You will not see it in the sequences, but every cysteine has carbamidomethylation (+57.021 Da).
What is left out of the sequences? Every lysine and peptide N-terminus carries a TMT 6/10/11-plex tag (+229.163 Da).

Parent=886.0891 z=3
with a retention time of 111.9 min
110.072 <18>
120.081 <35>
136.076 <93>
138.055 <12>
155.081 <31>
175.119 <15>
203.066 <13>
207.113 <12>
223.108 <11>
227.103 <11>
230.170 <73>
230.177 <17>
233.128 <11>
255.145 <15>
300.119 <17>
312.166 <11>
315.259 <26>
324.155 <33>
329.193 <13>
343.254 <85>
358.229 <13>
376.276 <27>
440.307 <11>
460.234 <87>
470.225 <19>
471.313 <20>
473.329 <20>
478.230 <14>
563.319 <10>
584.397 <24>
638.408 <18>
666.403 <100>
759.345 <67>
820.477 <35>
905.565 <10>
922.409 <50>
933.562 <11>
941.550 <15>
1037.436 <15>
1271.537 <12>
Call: LPPEPGLSDSYSFDYPSDMGPR
Certainty: 99%
Elemental formula: C116[13C]4H175N26[15N]O39S
Monoisotopic mass: 2655.2366 Da
Error: +3.3 ppm
Intensity explained: 81%
Bond coverage: 12 of 21
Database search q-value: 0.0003
Matched peaks:
110.072 <18> "?"
120.081 <35> "Imm-F"
136.076 <93> "Imm-Y"
138.055 <12> "?"
155.081 <31> "PG internal"
175.119 <15> "y1+"
203.066 <13> "SD internal"
207.113 <12> "?"
223.108 <11> "?"
227.103 <11> "PE internal"
230.170 <73> "whole tag"
230.177 <17> "?"
233.128 <11> "?"
255.145 <15> "y2-NH3+"
300.119 <17> "PSD internal"
312.166 <11> "y3-NH3+"
315.259 <26> "a1+"
324.155 <33> "PPE internal"
329.193 <13> "y3+"
343.254 <85> "b1+"
358.229 <13> "?"
376.276 <27> "?"
440.307 <11> "b2+"
460.234 <87> "y4+"
470.225 <19> "PGLSD internal"
471.313 <20> "?"
473.329 <20> "?"
478.230 <14> "PPEPG internal"
563.319 <10> "?"
584.397 <24> "?"
638.408 <18> "a4+"
666.403 <100> "b4+"
759.345 <67> "y7+"
820.477 <35> "b6+"
905.565 <10> "a7+"
922.409 <50> "y8+"
933.562 <11> "b7+"
941.550 <15> "?"
1037.436 <15> "y9+"
1271.537 <12> "y11+"

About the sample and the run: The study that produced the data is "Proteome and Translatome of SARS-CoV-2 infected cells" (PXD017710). Sample species: Homo sapiens. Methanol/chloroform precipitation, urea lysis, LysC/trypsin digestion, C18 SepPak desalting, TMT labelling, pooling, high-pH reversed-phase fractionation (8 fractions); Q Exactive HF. Conditions of this sample: run type: fraction series; material: cells; fraction: 3. The proteins had been digested by trypsin. Spectra were recorded on Q Exactive HF using HCD fragmentation.